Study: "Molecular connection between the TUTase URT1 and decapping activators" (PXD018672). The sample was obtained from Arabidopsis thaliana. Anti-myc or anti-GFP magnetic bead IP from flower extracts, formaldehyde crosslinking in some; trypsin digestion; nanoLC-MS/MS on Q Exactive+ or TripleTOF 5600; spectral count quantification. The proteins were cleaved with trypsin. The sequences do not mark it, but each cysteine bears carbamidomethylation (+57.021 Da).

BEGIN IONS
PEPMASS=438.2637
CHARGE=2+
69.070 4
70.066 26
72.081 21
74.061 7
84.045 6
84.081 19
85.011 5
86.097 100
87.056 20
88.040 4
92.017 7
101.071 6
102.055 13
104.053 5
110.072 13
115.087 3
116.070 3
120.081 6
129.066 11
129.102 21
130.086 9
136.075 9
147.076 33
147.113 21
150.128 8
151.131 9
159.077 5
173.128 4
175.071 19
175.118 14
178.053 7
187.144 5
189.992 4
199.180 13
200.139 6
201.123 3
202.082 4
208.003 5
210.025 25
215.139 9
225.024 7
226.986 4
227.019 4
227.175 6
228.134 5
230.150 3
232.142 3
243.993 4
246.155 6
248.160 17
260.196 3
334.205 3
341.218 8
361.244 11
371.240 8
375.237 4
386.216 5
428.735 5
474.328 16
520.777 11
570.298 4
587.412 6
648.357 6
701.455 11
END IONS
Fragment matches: {"147.113": "y1", "248.160": "y2", "361.244": "y3", "474.328": "y4", "587.412": "y5", "701.455": "y6", "175.071": "b2", "129.102": "y1-H2O", "130.086": "y1-NH3", "230.150": "y2-H2O", "147.076": "a2", "341.218": "internal-NIL", "74.061": "Imm-T", "84.081": "Imm-K-NH3", "86.097": "Imm-L/I", "87.056": "Imm-N"}
Rank 1: SSNILLTK
Certainty: confident
Modifications: none
Calculated mass: 874.5124 Da
Cleavages seen: 6 of 7
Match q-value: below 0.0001
Neutral mass: 874.513 Da
Order not shown by the fragments: none